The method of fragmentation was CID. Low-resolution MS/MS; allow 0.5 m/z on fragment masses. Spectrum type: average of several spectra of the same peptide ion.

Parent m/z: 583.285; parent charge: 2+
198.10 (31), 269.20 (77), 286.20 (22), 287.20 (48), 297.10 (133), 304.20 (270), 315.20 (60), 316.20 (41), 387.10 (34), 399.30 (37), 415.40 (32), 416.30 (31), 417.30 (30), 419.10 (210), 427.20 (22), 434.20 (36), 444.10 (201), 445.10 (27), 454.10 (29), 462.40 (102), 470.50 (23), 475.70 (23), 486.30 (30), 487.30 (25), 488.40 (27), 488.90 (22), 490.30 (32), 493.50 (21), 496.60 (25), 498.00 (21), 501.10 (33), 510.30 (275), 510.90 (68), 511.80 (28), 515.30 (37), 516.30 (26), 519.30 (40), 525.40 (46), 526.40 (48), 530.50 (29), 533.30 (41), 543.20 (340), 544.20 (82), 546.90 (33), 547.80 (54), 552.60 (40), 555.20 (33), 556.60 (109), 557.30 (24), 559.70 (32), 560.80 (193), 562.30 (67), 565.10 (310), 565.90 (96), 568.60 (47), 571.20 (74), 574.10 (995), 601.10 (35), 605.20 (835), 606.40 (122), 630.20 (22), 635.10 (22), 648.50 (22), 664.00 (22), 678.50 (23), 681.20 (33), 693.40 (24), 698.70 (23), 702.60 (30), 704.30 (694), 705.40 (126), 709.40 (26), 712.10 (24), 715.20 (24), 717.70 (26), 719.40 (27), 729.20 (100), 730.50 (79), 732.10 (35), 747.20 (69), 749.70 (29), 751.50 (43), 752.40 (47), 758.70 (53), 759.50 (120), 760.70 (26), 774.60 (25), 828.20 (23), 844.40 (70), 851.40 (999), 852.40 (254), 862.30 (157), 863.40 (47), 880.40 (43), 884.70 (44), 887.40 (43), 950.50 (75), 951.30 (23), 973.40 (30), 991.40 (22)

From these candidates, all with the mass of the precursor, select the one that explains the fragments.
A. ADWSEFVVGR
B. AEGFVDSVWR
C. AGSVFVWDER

Answer: C, AGSVFVWDER.

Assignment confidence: near certain, 99%
Fragment assignments: 304.20 [y2] | 419.10 [y3] | 605.20 [y4] | 704.30 [y5] | 851.40 [y6] | 950.50 [y7] | 315.20 [b4] | 462.40 [b5] | 862.30 [b8] | 991.40 [b9] | 510.30 [y8-H2O++] | 198.10 [b3-H2O] | 297.10 [b4-H2O] | 444.10 [b5-H2O] | 543.20 [b6-H2O] | 729.20 [b7-H2O] | 844.40 [b8-H2O] | 973.40 [b9-H2O] | 574.10 [p-H2O++] | 445.10 [b5-H2O isotope] | 544.20 [b6-H2O isotope] | 705.40 [y5 isotope] | 852.40 [y6 isotope] | 863.40 [b8 isotope]